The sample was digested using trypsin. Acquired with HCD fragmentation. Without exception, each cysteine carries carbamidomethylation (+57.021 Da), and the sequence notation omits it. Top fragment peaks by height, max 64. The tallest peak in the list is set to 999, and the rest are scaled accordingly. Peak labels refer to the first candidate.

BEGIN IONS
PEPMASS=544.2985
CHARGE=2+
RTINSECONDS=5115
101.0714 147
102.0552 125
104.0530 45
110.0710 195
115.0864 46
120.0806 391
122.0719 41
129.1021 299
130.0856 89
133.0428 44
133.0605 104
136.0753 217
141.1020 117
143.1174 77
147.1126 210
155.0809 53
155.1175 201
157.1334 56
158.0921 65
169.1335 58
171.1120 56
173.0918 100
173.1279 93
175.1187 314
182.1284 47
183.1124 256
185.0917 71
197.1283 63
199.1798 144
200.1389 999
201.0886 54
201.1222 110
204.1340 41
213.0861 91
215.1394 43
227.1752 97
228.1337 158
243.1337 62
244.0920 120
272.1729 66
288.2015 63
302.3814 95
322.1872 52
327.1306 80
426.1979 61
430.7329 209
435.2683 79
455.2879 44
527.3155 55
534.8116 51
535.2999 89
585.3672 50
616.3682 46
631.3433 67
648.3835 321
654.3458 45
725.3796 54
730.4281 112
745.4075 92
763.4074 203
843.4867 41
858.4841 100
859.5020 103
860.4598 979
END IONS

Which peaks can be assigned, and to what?
200.1389 = a2 | 860.4598 = y7 | 120.0806 = Imm-F | 648.3835 = y5 | 175.1187 = y1 | 430.7329 = y7^2+ | 763.4074 = y6 | 228.1337 = b2 | 213.0861 = int(PD) | 327.1306 = int(PDN) | 435.2683 = y3 | 185.0917 = int(PD-28) | 158.0921 = y1-17 | 426.1979 = int(PDNV) | 322.1872 = y2

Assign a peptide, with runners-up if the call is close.
  NIPDNVIFR (99%)

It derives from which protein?
Cadherin-7 (Cdh7, Q8BM92, Mus musculus), residues 700 to 708 (not unique: other genes encoding it, 1).

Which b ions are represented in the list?
b2.

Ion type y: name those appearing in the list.
y1, y2, y3, y5, y6 and y7.